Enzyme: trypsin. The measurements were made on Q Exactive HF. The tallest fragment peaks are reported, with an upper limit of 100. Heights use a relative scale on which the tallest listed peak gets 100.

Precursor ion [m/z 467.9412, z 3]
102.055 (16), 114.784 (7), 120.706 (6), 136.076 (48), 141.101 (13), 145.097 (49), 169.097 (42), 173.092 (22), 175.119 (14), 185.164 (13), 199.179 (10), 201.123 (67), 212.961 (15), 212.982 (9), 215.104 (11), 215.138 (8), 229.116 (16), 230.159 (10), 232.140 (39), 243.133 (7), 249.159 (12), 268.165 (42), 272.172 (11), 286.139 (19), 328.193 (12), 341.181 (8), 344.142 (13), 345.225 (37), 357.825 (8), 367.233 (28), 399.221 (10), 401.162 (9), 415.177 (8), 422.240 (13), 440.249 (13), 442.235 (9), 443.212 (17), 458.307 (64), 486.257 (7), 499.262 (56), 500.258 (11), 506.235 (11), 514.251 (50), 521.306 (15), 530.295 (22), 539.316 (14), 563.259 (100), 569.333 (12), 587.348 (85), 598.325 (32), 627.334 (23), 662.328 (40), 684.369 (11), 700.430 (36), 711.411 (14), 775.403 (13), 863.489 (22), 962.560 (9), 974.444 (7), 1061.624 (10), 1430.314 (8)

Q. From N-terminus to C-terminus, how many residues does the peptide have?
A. Residue count: 13.

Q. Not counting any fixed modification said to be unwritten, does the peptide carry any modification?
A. Modifications to report: none.

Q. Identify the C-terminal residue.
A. Arginine, symbol R.

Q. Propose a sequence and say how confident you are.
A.
1) TAPAVVYIEILGR (confident)

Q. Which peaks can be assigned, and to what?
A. 587.35 [y5+], 458.31 [y4+], 145.10 [a2+], 136.08 [Imm-Y], 268.17 [int PAV], 232.14 [y2+], 345.23 [y3+], 700.43 [y6+], 367.23 [int PAVV], 530.30 [int PAVVY], 173.09 [b2+], 863.49 [y7+], 102.06 [Imm-E], 521.31 [b6-H2O+], 539.32 [b6+], 175.12 [y1+], 422.24 [b5-H2O+], 440.25 [b5+], 569.33 [y5-H2O+], 328.19 [y3-NH3+], 684.37 [b7-H2O+], 1061.62 [y9+], 962.56 [y8+], 341.18 [b4+]

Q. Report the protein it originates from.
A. Serine protease HTRA2, mitochondrial (HTRA2, A0JNK3), residues 157 to 169.

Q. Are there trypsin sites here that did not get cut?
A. None.

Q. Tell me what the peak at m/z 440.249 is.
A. The m/z 440.249 peak is b5+, meaning the first 5 residues (TAPAV), charge 1+.

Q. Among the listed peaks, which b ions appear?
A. b2, b4, b5 and b6.